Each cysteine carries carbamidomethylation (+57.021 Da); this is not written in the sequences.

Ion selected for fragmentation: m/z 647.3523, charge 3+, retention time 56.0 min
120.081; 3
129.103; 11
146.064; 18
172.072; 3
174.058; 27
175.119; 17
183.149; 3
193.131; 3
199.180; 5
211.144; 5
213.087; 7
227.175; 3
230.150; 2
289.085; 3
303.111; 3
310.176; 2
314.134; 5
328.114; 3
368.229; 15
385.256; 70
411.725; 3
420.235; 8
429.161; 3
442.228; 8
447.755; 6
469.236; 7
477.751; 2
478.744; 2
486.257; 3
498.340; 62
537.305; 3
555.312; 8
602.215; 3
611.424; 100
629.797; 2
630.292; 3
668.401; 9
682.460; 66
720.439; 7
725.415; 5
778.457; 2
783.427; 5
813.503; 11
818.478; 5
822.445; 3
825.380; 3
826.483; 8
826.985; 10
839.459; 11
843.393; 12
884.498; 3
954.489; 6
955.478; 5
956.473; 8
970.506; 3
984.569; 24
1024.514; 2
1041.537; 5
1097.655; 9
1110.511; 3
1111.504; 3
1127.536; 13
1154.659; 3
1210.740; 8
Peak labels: 175.119 is y1 +R, 385.256 is y3 +PI, 193.131 is y3(2+), 498.340 is y4 +L, 611.424 is y5 +L, 682.460 is y6 +A, 813.503 is y7 +M, 984.569 is y9 +GN, 1097.655 is y10 +I, 1210.740 is y11 +L, 720.439 is y13(2+) +TK, 826.483 is y15(2+) +PD, 174.058 is b1 +(+42.01)-M, 289.085 is b2 +D, 602.215 is b5 +PDT, 843.393 is b7 +KL, 956.473 is b8 +I, 478.744 is b8(2+), 1127.536 is b10 +GN, 629.797 is b11(2+) +M, 368.229 is y3-17, 825.380 is b7-18, 1110.511 is b10-17, 146.064 is a1, 172.072 is int(GN), 183.149 is int(LP-28), 199.180 is int(LI-28), 211.144 is int(LP), 213.087 is int(DP), 227.175 is int(LI), 230.150 is int(TK), 303.111 is int(GNM), 314.134 is int(PDT), 328.114 is int(DPD), 429.161 is int(DPDT), 442.228 is int(PDTK), 555.312 is int(PDTKL), 668.401 is int(PDTKLI), 826.985 is y15(2+) isotope
What it could be:
  (+42.01)-MDPDTKLIGNMALLPIR (confidence 0.99)
Mods: acetylation on the N-terminus
Bond coverage: 13 of 16
Source protein: Actin-related protein 2/3 complex subunit 3 (ARPC3, O15145)
Residues: 9-25
Residues the ladder does not order: P3-D4, G9-N10, P15-I16

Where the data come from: Sample source (organism): Homo sapiens. Peptide fragmentation: HCD.